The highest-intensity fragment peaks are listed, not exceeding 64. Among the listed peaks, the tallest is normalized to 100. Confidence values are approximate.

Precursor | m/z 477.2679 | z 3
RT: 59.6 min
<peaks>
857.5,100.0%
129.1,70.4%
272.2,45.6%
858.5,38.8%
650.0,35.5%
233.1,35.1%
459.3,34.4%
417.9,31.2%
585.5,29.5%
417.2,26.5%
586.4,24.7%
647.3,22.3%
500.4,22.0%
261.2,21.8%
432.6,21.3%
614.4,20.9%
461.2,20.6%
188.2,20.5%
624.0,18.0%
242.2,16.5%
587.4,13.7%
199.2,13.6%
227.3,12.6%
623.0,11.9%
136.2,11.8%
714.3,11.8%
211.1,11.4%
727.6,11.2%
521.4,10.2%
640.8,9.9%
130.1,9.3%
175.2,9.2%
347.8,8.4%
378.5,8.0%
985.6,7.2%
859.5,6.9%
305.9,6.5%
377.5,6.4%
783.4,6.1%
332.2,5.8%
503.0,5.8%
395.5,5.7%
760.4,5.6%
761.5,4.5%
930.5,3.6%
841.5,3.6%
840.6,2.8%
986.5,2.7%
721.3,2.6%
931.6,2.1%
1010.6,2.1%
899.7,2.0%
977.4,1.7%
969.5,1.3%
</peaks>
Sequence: MEALKPLFVEPR [99%]
PTMs: none
Molecular formula: C66H108N16O17S
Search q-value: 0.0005
From protein: Regulator of telomere elongation helicase 1 (RTEL1, Q9NZ71)
Residues: 582-593
Stretches of unproven order: V9-E10
Marked peaks:
175.2  y1
233.1  a2
261.2  b2
272.2  y2
332.2  b3
500.4  y4
585.5  y10²⁺
647.3  y5
650.0  y11²⁺
760.4  y6
783.4  b7
840.6  y7-NH3
857.5  y7
858.5  y7 13C
930.5  b8
931.6  b8 13C
985.6  y8
986.5  y8 13C

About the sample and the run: This one is from Homo sapiens. Sample conditions: strain: MDA-MB-231; material: cell lysate; treatment: plated on fibrillar type I collagen; time: 90 min on collagen; extract: anti-GFP immunoprecipitation (GFP-Trap), on-bead digest. The digest was prepared with trypsin. Acquired on Orbitrap Fusion with HCD. Fragment tolerance: 0.5 m/z.